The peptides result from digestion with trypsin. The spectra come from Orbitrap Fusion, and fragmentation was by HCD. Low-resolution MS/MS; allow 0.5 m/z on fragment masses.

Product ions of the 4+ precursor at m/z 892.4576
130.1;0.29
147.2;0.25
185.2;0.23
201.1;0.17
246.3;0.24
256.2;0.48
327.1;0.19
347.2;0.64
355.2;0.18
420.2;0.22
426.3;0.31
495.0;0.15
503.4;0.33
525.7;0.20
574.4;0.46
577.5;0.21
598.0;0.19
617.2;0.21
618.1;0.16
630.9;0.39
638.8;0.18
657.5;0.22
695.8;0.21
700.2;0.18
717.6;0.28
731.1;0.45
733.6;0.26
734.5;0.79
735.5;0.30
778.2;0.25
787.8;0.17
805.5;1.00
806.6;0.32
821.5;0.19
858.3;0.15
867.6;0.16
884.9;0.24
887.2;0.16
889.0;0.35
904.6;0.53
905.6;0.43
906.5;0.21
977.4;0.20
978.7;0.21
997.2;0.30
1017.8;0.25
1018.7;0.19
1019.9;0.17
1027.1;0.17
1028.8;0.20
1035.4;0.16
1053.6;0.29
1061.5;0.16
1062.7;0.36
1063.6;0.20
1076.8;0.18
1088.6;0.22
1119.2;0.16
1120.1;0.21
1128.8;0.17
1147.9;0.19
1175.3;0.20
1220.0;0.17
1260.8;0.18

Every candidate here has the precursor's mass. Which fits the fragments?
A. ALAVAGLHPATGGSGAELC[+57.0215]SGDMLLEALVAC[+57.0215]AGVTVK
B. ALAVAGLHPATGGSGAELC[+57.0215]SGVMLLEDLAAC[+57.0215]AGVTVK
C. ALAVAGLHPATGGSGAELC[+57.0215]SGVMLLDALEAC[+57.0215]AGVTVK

A

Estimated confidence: 0.99
Fragment ions: 147.2: y1 +K; 246.3: y2 +V; 347.2: y3 +T; 503.4: y5 +GV; 574.4: y6 +A; 734.5: y7 +C[+57.0215]; 805.5: y8 +A; 904.6: y9 +V; 1017.8: y10 +L; 1088.6: y11 +A; 185.2: b2 +AL; 256.2: b3 +A; 355.2: b4 +V; 426.3: b5 +A; 733.6: b8 +GLH; 1260.8: b15; 630.9: b15^2; 731.1: b17^2 +AE; 787.8: b18^2 +L; 867.6: b19^2 +C[+57.0215]; 997.2: b22^2 +SGD; 1062.7: b23^2 +M; 130.1: y1-17; 735.5: y7 iso1; 806.6: y8 iso1; 1018.7: y10 iso1